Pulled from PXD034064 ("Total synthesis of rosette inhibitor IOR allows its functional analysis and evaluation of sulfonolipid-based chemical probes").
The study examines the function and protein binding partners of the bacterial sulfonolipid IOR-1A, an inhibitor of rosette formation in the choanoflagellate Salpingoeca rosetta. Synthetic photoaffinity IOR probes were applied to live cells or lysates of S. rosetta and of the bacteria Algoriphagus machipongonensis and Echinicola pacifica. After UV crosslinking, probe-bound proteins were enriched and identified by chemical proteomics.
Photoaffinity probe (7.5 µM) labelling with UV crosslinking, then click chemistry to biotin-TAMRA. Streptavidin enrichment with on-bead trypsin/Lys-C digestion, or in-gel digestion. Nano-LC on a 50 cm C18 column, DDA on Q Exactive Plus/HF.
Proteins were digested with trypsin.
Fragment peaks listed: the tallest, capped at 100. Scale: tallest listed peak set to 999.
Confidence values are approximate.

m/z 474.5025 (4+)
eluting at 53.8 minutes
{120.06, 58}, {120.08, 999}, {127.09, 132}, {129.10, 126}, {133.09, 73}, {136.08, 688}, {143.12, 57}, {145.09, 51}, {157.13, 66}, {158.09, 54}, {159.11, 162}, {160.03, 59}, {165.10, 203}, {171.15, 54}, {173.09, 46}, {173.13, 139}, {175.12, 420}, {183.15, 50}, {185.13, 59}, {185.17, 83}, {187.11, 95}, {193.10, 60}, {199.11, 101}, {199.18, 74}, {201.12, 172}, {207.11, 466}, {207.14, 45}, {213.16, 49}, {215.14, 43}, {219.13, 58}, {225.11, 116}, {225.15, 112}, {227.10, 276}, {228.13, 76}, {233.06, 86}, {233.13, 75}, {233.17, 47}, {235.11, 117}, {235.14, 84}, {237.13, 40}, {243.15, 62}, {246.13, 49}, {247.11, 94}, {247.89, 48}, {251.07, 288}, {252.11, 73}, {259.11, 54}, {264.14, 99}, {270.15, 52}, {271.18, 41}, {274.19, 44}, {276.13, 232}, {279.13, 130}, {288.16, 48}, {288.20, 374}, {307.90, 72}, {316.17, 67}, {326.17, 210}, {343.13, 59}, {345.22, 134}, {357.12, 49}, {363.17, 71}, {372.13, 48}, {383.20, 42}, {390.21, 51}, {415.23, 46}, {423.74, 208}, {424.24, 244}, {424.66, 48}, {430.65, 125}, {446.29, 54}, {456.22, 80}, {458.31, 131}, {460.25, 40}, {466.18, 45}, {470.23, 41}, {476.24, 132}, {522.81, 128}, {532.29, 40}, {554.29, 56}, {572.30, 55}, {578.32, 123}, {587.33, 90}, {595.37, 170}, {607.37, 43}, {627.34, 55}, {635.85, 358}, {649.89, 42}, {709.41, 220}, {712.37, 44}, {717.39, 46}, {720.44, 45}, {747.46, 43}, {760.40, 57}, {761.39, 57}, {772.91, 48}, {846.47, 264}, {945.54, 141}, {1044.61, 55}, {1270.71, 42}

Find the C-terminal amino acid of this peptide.
It is arginine (R).

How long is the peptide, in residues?
16 residues long.

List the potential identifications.
* VSFQYPEVVHNHLAVR (near certain)

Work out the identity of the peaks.
120.08 [F immonium]; 136.08 [Y immonium]; 207.11 [internal SF-CO]; 175.12 [y1+]; 635.85 [y11++]; 227.10 [internal PE]; 846.47 [y7+]; 424.24 [y11+++]; 276.13 [internal FQ]; 709.41 [y6+]; 326.17 [internal PEV]; 423.74 [y7++]; 595.37 [y5+]; 159.11 [a2+]; 945.54 [y8+]; 345.22 [y3+]; 458.31 [y4+]; 522.81 [y9++]; 578.32 [y10-H2O++]; 235.11 [internal SF]; 199.11 [internal PE-CO]; 187.11 [b2+]; 587.33 [y10++]; 252.11 [internal HN]; 316.17 [b3-H2O+]; 157.13 [internal LA-CO]; 185.13 [internal LA]; 1044.61 [y9+]; 627.34 [y11-NH3++]; 158.09 [y1-NH3+]; 415.23 [y7-NH3++]; 717.39 [y12++]; 274.19 [y2+]; 1270.71 [y11+]; 237.13 [internal VH]